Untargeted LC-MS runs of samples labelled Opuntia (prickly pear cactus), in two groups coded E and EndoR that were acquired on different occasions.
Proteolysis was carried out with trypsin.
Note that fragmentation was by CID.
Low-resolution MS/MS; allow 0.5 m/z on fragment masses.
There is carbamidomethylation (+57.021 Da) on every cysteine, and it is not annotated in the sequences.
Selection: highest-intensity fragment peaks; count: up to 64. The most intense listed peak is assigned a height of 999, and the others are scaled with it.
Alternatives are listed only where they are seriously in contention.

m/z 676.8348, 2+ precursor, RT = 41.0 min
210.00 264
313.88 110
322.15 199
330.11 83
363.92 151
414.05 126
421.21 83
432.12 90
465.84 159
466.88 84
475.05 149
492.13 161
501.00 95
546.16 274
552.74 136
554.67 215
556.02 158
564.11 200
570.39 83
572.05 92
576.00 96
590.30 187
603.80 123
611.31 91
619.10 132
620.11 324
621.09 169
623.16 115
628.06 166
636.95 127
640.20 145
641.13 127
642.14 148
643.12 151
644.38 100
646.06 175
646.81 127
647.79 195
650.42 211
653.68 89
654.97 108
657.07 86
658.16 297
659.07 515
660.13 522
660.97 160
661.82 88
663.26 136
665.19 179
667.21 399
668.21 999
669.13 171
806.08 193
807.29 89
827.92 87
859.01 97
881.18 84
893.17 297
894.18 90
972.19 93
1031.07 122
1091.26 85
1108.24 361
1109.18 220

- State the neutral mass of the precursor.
  1351.655 Da. Working: subtract the proton mass 1.00728 from the m/z, then multiply by 2.

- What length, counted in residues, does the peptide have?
  The peptide is 14 residues long.

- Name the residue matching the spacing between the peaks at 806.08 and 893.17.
  The observed gap, 87.09, agrees with the residue mass of serine (S), 87.03.

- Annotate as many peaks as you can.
  322.15 → y2
421.21 → y3
492.13 → y4
620.11 → y6
806.08 → y8
893.17 → y9
1108.24 → y12
554.67 → y12^2+
1031.07 → b12
475.05 → y4-17
660.13 → y7-17
1091.26 → y12-17
658.16 → b7-18
621.09 → y6 isotope
660.97 → y7-17 isotope
894.18 → y9 isotope
1109.18 → y12 isotope

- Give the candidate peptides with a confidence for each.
  LMGGTSEGGAAVFR
Est. probability: 0.98

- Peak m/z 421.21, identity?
  At m/z 421.21 the ion is y3, which denotes the last 3 residues (VFR), charge 1+.

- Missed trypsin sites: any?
  Count: 0.